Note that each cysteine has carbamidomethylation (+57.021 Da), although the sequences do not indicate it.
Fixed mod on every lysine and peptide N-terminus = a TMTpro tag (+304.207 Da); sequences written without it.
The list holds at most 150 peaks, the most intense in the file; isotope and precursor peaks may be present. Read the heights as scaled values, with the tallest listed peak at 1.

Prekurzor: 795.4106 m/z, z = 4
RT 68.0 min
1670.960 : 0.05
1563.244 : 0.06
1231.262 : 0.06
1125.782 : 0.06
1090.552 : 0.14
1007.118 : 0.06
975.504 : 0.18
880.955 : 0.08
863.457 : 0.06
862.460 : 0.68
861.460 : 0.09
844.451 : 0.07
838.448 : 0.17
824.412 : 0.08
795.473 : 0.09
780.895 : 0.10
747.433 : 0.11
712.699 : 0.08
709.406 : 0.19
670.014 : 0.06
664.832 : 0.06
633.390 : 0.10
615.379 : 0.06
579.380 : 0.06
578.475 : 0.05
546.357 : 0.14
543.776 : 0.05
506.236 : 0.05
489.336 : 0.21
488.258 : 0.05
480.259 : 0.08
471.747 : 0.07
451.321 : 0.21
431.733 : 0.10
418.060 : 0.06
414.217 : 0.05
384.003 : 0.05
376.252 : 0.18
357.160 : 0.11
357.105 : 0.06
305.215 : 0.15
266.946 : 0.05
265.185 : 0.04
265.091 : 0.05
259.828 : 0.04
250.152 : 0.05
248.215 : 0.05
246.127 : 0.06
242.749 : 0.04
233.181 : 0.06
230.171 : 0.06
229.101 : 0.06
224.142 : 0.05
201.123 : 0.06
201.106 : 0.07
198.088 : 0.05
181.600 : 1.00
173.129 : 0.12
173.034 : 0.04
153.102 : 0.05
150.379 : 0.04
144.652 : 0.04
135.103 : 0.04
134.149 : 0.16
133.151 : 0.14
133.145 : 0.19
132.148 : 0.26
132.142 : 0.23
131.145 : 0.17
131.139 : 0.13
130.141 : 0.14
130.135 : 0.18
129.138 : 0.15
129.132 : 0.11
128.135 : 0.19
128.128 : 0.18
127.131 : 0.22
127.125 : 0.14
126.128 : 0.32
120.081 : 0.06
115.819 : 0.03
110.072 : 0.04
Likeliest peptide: ALGSNDPMQSILSSLEQQHEEEK
Estimated probability: 99%
Theoretical neutral mass: 3177.6109 Da
Precursor error: +0.8 ppm
Explained intensity: 67%
Bond coverage: 14 of 22
Neutral mass: 3177.613 Da
Residues whose order the peaks leave open: P7-M8, Q9-I11, S14-Q18
Labelled peaks:
- imm H, 110.07
- tag reporter, 126.13
- tag reporter, 127.13
- tag reporter, 127.13
- tag reporter, 128.13
- tag reporter, 128.14
- tag reporter, 129.13
- tag reporter, 129.14
- tag reporter, 130.14
- tag reporter, 130.14
- tag reporter, 131.14
- tag reporter, 131.15
- tag reporter, 132.14
- tag reporter, 132.15
- tag reporter, 133.15
- tag reporter, 133.15
- tag reporter, 134.15
- SI-CO internal, 173.13
- PM-CO internal, 201.11
- SI internal, 201.12
- PM internal, 229.10
- intact tag, 305.22
- PMQ internal, 357.16
- b1+, 376.25
- y1+, 451.32
- y5++, 488.26
- b2+, 489.34
- y6-NH3++, 543.78
- b3+, 546.36
- b4-H2O+, 615.38
- b4+, 633.39
- y3+, 709.41
- b5+, 747.43
- y10++, 780.90
- y11++, 824.41
- y4+, 838.45
- b6-H2O+, 844.45
- b6+, 862.46
- b6+ M+1, 863.46
- y12++, 880.96
- y5+, 975.50
- b8+, 1090.55

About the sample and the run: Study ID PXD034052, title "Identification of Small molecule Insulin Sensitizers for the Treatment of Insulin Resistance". The sample was sourced from Mus musculus. Digestion: trypsin. Recorded with HCD fragmentation (instrument: Orbitrap Eclipse).